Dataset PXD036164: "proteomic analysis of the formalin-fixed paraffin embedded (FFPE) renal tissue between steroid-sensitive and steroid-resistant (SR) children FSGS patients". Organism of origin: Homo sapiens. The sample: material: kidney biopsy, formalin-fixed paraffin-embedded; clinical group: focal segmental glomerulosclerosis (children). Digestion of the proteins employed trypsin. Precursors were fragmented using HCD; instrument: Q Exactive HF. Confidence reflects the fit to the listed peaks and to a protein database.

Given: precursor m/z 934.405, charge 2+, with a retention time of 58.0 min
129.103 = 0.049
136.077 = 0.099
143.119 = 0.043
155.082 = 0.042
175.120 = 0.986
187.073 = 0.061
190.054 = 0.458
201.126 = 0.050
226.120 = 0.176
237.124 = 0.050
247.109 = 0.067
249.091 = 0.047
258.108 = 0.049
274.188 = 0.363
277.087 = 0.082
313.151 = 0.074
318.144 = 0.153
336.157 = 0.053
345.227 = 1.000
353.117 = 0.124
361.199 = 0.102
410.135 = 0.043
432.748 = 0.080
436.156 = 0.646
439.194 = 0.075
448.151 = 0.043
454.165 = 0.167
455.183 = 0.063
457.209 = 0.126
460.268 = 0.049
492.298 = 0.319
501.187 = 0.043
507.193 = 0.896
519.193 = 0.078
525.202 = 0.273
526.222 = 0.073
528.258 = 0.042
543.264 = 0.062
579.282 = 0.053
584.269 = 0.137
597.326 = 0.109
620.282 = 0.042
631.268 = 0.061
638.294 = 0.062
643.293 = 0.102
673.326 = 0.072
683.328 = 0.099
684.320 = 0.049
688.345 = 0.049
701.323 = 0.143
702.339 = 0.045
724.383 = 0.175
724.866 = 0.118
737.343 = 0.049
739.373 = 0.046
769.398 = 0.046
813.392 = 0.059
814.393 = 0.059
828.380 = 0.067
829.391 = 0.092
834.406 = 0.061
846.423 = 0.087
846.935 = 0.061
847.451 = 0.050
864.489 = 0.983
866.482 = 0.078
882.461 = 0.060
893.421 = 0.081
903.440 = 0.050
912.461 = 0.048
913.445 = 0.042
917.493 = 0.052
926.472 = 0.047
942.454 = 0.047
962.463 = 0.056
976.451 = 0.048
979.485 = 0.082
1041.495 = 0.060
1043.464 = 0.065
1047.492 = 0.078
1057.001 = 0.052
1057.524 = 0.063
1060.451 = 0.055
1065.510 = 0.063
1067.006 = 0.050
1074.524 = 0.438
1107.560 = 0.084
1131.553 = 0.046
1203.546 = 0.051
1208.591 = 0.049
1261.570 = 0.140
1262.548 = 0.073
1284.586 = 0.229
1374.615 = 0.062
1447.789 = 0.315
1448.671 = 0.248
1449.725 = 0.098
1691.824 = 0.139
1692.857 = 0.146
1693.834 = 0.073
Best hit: M[+15.9949]EGNAEESTLFC[+47.9847]FAVR
Chance of being right: 0.90
PTMs: oxidation on M1 and trioxidation on C12; Bond coverage: 9 of 15; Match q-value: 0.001; Organism: Homo sapiens; Precursor neutral mass: 1866.795 Da
Peak identities: 345.227 -> y3, 175.120 -> y1, 274.188 -> y2, 492.298 -> y4, 643.293 -> y5, 277.087 -> b2, 519.193 -> b5, 1203.546 -> y10-NH3, 903.440 -> y7, 249.091 -> a2, 448.151 -> b4, 501.187 -> b5-H2O